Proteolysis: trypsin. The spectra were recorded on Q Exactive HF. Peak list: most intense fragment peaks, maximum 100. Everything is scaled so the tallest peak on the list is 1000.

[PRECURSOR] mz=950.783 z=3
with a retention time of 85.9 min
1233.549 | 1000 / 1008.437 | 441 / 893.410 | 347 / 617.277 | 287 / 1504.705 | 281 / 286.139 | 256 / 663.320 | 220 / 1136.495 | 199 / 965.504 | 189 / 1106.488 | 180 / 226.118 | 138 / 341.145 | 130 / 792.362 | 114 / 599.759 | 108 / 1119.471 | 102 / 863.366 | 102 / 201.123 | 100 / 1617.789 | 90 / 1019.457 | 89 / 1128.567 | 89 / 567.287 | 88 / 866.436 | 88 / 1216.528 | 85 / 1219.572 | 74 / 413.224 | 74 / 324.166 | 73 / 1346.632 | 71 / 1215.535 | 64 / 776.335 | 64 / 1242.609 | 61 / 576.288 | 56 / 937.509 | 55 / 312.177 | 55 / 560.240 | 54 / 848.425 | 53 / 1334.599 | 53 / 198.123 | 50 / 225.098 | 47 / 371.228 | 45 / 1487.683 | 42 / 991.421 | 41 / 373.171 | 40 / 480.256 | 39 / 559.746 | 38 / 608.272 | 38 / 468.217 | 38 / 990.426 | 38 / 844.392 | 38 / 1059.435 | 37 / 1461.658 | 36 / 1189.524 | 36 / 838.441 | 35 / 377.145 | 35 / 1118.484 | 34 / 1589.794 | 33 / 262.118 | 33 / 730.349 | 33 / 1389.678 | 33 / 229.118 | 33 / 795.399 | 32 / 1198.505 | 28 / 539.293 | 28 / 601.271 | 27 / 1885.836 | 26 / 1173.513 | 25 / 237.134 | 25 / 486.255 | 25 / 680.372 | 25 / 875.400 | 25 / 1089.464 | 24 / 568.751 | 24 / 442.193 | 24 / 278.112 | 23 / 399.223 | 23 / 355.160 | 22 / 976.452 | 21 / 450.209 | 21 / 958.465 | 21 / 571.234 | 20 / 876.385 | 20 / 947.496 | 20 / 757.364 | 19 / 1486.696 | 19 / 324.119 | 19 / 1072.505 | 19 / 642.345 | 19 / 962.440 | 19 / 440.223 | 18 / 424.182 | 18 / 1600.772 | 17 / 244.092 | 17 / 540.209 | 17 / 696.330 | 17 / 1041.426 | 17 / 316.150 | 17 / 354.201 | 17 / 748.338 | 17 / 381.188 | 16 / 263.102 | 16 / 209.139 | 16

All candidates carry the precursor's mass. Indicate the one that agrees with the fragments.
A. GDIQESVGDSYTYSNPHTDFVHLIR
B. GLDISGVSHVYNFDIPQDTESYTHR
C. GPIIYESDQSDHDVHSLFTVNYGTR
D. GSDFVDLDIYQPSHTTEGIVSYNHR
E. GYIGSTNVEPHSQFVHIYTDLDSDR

It is B, GLDISGVSHVYNFDIPQDTESYTHR.

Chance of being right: 99%
Ions assigned: 198.123 [int. PQ-CO] | 201.123 [int. IS] | 209.139 [int. HV-CO] | 225.098 [int. SH] | 226.118 [int. PQ] | 229.118 [int. LD] | 237.134 [int. HV] | 244.092 [int. QD] | 262.118 [int. NF] | 263.102 [int. FD] | 278.112 [int. YN] | 286.139 [b3] | 312.177 [y2] | 316.150 [int. DIS] | 324.166 [int. VSH] | 341.145 [int. PQD] | 371.228 [a4] | 373.171 [int. DISG] | 377.145 [int. NFD] | 381.188 [int. GVSH] | 399.223 [b4] | 413.224 [y3] | 442.193 [int. PQDT] | 486.255 [b5] | 540.209 [int. YNFD] | 559.746 [y9-H2O 2+] | 560.240 [y9-NH3 2+] | 568.751 [y9 2+] | 571.234 [int. PQDTE] | 576.288 [y4] | 608.272 [y10-H2O 2+] | 617.277 [y10 2+] | 642.345 [b7] | 663.320 [y5] | 792.362 [y6] | 838.441 [a9] | 848.425 [b9-H2O] | 866.436 [b9] | 875.400 [y7-H2O] | 876.385 [y7-NH3] | 893.410 [y7] | 937.509 [a10] | 947.496 [b10-H2O] | 965.504 [b10] | 990.426 [y8-H2O] | 991.421 [y8-H2O 13C] | 1008.437 [y8] | 1118.484 [y9-H2O] | 1119.471 [y9-NH3] | 1128.567 [b11] | 1136.495 [y9] | 1215.535 [y10-H2O] | 1216.528 [y10-NH3] | 1233.549 [y10] | 1242.609 [b12] | 1346.632 [y11] | 1389.678 [b13] | 1461.658 [y12] | 1486.696 [b14-H2O] | 1487.683 [b14-NH3] | 1504.705 [b14] | 1589.794 [a15] | 1600.772 [b15-NH3] | 1617.789 [b15] | 1885.836 [y15]